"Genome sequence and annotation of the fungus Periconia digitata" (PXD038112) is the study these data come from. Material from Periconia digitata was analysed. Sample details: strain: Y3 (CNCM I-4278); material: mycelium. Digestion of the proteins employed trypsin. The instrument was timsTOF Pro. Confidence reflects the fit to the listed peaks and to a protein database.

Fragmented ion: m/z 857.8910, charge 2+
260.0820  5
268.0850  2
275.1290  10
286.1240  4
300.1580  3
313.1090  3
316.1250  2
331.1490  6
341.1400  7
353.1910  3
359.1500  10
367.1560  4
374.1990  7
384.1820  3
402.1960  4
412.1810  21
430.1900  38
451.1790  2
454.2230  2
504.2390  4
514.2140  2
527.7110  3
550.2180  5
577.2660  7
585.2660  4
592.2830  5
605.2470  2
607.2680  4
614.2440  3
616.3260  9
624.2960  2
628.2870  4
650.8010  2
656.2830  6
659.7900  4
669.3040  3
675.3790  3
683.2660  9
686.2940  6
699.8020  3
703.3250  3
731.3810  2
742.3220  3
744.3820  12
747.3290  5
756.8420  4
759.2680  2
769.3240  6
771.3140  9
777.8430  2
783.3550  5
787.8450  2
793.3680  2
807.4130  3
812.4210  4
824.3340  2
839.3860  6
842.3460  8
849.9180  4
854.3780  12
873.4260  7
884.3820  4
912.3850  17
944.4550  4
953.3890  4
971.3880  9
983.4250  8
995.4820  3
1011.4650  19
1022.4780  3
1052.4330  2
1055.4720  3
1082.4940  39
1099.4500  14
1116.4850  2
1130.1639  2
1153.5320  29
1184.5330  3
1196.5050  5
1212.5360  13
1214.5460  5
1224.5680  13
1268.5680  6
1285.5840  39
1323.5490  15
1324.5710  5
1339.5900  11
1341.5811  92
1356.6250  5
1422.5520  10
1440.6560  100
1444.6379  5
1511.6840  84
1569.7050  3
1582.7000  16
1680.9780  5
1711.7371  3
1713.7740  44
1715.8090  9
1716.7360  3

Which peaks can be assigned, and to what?
y3	275.1290
y4	374.1990
y6	616.3260
y7	744.3820
y8	873.4260
y9	944.4550
y12	1285.5840
y13	1356.6250
b3	260.0820
b4	359.1500
b5	430.1900
b7	656.2830
b8	771.3140
b9	842.3460
b10	971.3880
b11	1099.4500
b12	1212.5360
b13	1341.5811
b14	1440.6560
b15	1511.6840
b16	1582.7000
y12-NH3	1268.5680
y13-NH3	1339.5900
b4-H2O	341.1400
b5-H2O	412.1810
b9-H2O	824.3340
b10-H2O	953.3890
b13-H2O	1323.5490
b13-NH3	1324.5710
a5	402.1960
a7	628.2870
a12	1184.5330

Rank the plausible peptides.
DGSVAPEDAEQLEVAAN (almost certain, 99%)

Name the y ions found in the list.
y3, y4, y6, y7, y8, y9, y12 and y13.

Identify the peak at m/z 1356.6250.
The peak at m/z 1356.6250 is assigned to y13, which represents the last 13 residues (APEDAEQLEVAAN), charge 1+.